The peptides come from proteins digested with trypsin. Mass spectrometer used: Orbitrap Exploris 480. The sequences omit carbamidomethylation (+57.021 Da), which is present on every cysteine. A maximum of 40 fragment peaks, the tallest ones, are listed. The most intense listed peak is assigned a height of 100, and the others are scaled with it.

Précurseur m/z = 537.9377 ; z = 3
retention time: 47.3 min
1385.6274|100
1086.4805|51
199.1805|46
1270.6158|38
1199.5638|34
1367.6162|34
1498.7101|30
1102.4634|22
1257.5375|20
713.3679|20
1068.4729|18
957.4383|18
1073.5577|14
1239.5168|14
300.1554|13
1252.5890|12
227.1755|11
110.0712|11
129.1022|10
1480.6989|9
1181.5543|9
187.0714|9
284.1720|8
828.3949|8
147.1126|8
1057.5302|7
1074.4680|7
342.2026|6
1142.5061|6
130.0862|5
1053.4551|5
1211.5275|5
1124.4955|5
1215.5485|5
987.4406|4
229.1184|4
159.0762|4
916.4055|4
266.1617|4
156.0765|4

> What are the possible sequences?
{"LLDALEEDSRGEHK": 0.99}

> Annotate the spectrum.
110.0712: immonium H; 129.1022: y1-H2O; 130.0862: y1-NH3; 147.1126: y1; 159.0762: internal DA-CO; 187.0714: internal DA; 199.1805: a2; 227.1755: b2; 229.1184: internal LD; 266.1617: y2-H2O; 284.1720: y2; 300.1554: internal LDA; 342.2026: b3; 713.3679: y6; 828.3949: y7; 957.4383: y8; 1068.4729: y9-H2O; 1086.4805: y9; 1181.5543: y10-H2O; 1199.5638: y10; 1252.5890: y11-H2O; 1367.6162: y12-H2O; 1385.6274: y12; 1480.6989: y13-H2O; 1498.7101: y13